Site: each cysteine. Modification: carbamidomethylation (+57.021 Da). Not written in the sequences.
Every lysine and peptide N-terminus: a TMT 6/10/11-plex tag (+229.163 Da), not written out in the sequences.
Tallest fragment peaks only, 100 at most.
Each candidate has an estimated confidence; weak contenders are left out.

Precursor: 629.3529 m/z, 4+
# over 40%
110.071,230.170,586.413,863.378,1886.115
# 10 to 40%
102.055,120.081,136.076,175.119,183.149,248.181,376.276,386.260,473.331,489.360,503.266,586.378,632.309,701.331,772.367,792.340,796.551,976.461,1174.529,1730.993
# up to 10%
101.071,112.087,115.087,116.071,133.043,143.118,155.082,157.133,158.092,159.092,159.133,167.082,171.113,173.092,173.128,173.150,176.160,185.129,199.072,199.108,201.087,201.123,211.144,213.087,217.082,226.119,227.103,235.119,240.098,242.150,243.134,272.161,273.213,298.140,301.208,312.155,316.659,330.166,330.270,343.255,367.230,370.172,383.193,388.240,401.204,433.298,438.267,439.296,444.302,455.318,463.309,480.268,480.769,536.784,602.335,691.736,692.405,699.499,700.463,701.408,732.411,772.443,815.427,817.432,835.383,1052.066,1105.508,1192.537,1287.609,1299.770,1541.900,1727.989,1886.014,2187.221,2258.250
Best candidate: GTDECAIESIAVAATPIPKL [99%]
Elemental formula: C105[13C]8H190N24[15N]2O35S | Calculated monoisotopic mass: 2513.3817 Da | Error: +0.3 ppm | Intensity explained: 37% | Bonds covered: 12 of 19 | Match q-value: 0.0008 | Organism: Homo sapiens | Residues whose order the peaks leave open: G1-T2, I10-T15, K19-L20
What each peak is: 586.413 y3; 230.170 intact tag; 863.378 b6; 976.461 b7; 792.340 b5; 796.551 y5; 1174.529 b9-H2O; 102.055 imm E; 503.266 b3; 489.360 y2; 632.309 b4; 1192.537 b9; 312.155 int(IES-H2O); 835.383 a6; 133.043 imm C(cam); 1105.508 b8; 1287.609 b10-H2O; 272.161 int(SIA); 242.150 int(AVA); 330.166 int(IES); 699.499 y4; 401.204 int(AIES); 388.240 b2

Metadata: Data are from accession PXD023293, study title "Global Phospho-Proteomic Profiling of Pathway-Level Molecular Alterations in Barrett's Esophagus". The sample originates from Homo sapiens. Sample conditions: material: esophageal biopsy; multiplexed: Barrett's esophagus, paired adjacent normal and non-Barrett's control biopsies. Enzymatic digestion was performed using trypsin. The data come from Q Exactive HF-X. Processing: isotope clusters collapsed and converted to charge 1; other peaks left as measured.